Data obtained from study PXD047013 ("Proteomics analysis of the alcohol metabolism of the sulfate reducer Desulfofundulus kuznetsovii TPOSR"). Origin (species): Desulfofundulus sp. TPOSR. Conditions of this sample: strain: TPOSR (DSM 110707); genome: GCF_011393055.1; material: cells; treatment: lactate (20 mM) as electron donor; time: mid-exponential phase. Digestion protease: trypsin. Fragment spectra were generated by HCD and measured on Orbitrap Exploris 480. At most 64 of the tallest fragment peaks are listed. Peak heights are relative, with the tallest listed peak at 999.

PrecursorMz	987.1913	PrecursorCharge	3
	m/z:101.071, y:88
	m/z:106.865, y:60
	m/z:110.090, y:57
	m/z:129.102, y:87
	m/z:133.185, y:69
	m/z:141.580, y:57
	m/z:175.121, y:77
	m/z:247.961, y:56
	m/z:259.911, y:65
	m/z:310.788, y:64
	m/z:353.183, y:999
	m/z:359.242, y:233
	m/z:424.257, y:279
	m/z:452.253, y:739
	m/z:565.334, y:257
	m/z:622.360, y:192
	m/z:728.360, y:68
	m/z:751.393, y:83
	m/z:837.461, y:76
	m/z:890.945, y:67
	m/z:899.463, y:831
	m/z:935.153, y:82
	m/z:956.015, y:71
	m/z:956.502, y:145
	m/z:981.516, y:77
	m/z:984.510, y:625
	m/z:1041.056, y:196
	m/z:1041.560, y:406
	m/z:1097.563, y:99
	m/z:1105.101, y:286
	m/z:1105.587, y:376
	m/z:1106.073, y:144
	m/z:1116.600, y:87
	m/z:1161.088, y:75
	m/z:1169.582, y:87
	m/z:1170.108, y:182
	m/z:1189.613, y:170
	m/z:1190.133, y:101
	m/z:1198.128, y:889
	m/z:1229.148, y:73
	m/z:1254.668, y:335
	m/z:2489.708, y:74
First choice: [Gln->pyro-Glu]-QLQVLGEQLGIPVFSMGDRHTPVDIAR [90%]
Elemental formula: C131H211N37O39S | Calculated monoisotopic mass: 2958.5386 Da | Mass error: +4.6 ppm | Bonds covered: 11 of 26 | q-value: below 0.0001 | Protein match: Signal recognition particle protein (ffh, A0A1M6KU80) | Residues: 138-164 | Residues whose order the peaks leave open: Q1-Q3, P12-D24, I25-A26
Peaks accounted for:
ion	m/z
imm(Q)	101.071
y1	175.121
b3	353.183
y3	359.242
a4	424.257
b4	452.253
b5	565.334
b6	622.360
b7	751.393
y16-NH3²⁺	890.945
y16²⁺	899.463
y17²⁺	956.015
prec-NH3³⁺	981.516
y18²⁺	984.510
y19²⁺	1041.056
y19²⁺ isotope	1041.560
y20²⁺	1105.101
y21-NH3²⁺	1161.088
y21²⁺	1169.582
y22-NH3²⁺	1189.613
y22²⁺	1198.128
y23²⁺	1254.668